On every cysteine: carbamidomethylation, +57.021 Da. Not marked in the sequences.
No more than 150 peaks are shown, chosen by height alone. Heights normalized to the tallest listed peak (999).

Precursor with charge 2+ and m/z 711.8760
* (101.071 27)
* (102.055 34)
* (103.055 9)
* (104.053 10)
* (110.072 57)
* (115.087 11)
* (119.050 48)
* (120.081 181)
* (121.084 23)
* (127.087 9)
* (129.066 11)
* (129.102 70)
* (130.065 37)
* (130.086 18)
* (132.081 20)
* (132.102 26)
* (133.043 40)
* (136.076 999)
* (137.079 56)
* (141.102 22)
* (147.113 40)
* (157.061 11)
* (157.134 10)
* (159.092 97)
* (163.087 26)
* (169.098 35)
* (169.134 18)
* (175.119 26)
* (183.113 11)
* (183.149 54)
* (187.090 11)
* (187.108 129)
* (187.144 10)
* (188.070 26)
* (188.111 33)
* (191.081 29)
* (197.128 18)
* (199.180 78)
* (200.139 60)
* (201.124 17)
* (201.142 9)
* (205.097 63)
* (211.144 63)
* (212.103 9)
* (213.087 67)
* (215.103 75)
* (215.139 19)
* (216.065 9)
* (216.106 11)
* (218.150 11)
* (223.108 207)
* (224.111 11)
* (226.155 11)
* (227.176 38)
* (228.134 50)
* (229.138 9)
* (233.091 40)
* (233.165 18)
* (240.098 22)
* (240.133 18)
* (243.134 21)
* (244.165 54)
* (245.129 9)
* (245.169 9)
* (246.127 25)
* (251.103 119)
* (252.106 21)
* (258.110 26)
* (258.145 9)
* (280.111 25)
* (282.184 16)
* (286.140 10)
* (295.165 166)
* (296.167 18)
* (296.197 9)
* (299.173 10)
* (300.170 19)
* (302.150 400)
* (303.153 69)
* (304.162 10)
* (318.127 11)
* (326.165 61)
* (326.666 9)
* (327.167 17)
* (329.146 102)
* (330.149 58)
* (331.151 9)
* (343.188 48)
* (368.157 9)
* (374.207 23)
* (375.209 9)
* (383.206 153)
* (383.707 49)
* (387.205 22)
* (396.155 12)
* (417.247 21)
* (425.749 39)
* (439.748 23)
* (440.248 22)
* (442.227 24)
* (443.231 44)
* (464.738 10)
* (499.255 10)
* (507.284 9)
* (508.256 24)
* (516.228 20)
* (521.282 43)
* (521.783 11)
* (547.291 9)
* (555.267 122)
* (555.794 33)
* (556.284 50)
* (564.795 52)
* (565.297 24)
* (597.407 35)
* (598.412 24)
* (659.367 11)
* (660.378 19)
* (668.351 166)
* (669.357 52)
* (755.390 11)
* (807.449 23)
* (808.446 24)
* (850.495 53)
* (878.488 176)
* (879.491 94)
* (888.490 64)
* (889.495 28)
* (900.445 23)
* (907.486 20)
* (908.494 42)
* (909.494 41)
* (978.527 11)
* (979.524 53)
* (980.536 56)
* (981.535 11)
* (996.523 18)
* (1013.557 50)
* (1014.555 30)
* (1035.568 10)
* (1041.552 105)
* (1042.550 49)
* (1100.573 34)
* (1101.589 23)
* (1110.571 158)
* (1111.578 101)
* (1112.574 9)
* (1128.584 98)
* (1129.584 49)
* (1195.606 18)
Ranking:
1) WRPDLPLYSYL	99%
PTMs: none | Molecular formula: C70H99N15O17 | Bond coverage: 8 of 10 | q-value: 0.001 | Source protein: Tetratricopeptide repeat protein 38 (NEMVEDRAFT_v1g141816, A7T1J3) | Protein's organism: Nematostella vectensis
Explained peaks: y1 (132.10) | immonium Y (136.08) | immonium Y 13C (137.08) | immonium W (159.09) | int. LP-CO (183.15) | int. LP (211.14) | int. PD (213.09) | int. YS-CO (223.11) | int. YS-CO 13C (224.11) | int. YS-H2O (233.09) | int. YS (251.10) | int. YS 13C (252.11) | y2 (295.17) | y2 13C (296.17) | b2-NH3 (326.17) | b2-NH3 13C (327.17) | b2 (343.19) | int. PLY (374.21) | int. PLY 13C (375.21) | b6++ (383.21) | b6++ 13C (383.71) | b7++ (439.75) | b7++ 13C (440.25) | b8++ (521.28) | b8++ 13C (521.78) | b4 (555.27) | b9-H2O++ (555.79) | b9-NH3++ (556.28) | b9++ (564.80) | b9++ 13C (565.30) | b5 (668.35) | b5 13C (669.36) | y6 (755.39) | a7 (850.50) | b7 (878.49) | b7 13C (879.49) | a8 (1013.56) | a8 13C (1014.56) | b8 (1041.55) | b8 13C (1042.55) | b9-H2O (1110.57) | b9-H2O 13C (1111.58) | b9-H2O 13C2 (1112.57) | b9 (1128.58) | b9 13C (1129.58)

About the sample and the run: The sample under study is from Nematostella vectensis. Digestion of the proteins employed trypsin. Instrument and fragmentation method: Q Exactive, HCD.